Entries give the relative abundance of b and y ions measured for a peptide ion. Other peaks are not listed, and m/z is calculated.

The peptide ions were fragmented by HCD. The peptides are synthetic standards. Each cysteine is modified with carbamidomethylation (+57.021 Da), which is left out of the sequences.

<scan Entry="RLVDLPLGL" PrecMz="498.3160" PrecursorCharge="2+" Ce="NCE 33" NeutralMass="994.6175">
<mass_to_charge>132.102 189.123 242.648 270.192 299.190 302.207 347.716 369.261 399.260 432.769 484.288 512.344 597.372 694.425 807.509 864.530</mass_to_charge>
<y>19 32 1 1 1 1 5 2 8 1 47 1 100 2 26 16</y>
<annotation>"y1" "y2" "b4^2" "b2" "b5^2" "y3" "b6^2" "b3" "y4" "b8^2" "b4" "y5" "b5" "b6" "b7" "b8"</annotation>
</scan>

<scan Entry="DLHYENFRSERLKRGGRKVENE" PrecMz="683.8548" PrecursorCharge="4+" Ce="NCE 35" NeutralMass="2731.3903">
<mass_to_charge>148.060 229.118 262.103 265.124 366.177 481.283 522.781 529.241 538.251 553.308 586.828 605.342 618.309 692.379 735.393 748.402 774.410 789.747 824.439 829.458 835.434 888.453</mass_to_charge>
<y>25 8 6 3 64 4 3 5 2 2 4 4 29 20 40 7 3 100 13 6 38 6</y>
<annotation>"y1" "b2" "y2" "b4^2" "b3" "y12^3" "y9^2" "b4" "b8^2" "y14^3" "y10^2" "y15^3" "y5" "y17^3" "y18^3" "b18^3" "y6" "y19^3" "b20^3" "y14^2" "y20^3" "y8"</annotation>
</scan>

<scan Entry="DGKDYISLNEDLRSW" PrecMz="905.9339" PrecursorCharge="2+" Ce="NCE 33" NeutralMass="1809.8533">
<mass_to_charge>173.056 205.097 292.129 301.151 416.178 448.230 561.314 579.241 676.341 692.325 760.373 779.357 805.384 819.910 848.420 892.441 919.427 1032.511 1119.543 1135.527 1232.627 1250.554 1395.690 1510.717</mass_to_charge>
<y>2 2 4 18 61 9 66 36 12 15 2 4 9 3 3 2 30 22 100 1 39 1 23 21</y>
<annotation>"b2" "y1" "y2" "b3" "b4" "y3" "y4" "b5" "y5" "b6" "b13^2" "b7" "y6" "y13^2" "y14^2" "b8" "y7" "y8" "y9" "b10" "y10" "b11" "y11" "y12"</annotation>
</scan>

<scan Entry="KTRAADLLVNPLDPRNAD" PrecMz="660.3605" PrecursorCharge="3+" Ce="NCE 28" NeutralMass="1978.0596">
<mass_to_charge>134.045 205.082 286.643 322.180 378.722 435.264 449.225 484.798 506.246 528.325 541.819 555.781 572.279 590.346 643.352 646.888 687.306 704.401 756.436 800.390 869.520 875.466 897.442 968.589 1011.485 1082.632 1110.554</mass_to_charge>
<y>3 1 1 3 13 47 57 42 18 2 36 2 100 6 5 3 13 16 12 8 31 1 58 25 24 17 4</y>
<annotation>"y1" "y2" "y5^2" "b6^2" "b7^2" "b8^2" "y8^2" "b9^2" "y9^2" "b5" "b10^2" "y10^2" "y5" "b11^2" "b6" "b12^2" "y6" "b13^2" "b7" "y7" "b8" "y16^2" "y8" "b9" "y9" "b10" "y10"</annotation>
</scan>